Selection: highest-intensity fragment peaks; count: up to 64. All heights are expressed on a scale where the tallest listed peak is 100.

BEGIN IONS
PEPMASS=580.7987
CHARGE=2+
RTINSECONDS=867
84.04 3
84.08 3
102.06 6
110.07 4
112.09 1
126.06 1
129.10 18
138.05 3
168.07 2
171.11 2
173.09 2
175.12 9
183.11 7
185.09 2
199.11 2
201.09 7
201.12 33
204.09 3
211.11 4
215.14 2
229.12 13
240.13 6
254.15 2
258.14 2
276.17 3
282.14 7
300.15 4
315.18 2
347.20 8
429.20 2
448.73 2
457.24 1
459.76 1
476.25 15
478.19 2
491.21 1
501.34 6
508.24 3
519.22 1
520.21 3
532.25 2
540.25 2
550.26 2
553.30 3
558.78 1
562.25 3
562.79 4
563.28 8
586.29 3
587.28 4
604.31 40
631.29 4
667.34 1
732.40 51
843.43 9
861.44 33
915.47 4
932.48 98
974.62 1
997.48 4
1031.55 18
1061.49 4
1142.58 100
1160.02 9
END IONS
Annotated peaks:
y1 +R 175.12
y2 +T 276.17
y3 +A 347.20
y4 +E 476.25
y5 +Q 604.31
y6 +K 732.40
y7 +E 861.44
y8 +A 932.48
y9 +V 1031.55
b2 +EV 229.12
b3 +A 300.15
b4 +E 429.20
y5-H2O 586.29
y5-NH3 587.28
y7-H2O 843.43
b2-H2O 211.11
b3-H2O 282.14
b6-H2O 667.34
a1 102.06
a2 201.12
int(VA) 171.11
int(AT) 173.09
int(AE) 201.09
int(EK-H2O) 240.13
int(EK) 258.14
int(AEKQ) 457.24
immonium E-H2O 84.04
immonium K-NH3 84.08
immonium R-NH3 112.09
ID: EVAEKQEATR
Confidence: 0.99
Modifications: none
Monoisotopic mass: 1159.5833 Da
Error: -0.4 ppm
Protein: Nuclear mitotic apparatus protein 1 (NUMA1, Q14980)
Protein's organism: Homo sapiens

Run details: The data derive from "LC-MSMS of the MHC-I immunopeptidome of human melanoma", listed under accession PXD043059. The biological source of the sample is Homo sapiens. Conditions of this sample: extract: MHC class I immunoprecipitated peptides. The analysis was done without digesting the sample with a protease. Instrument of acquisition: orbitrap.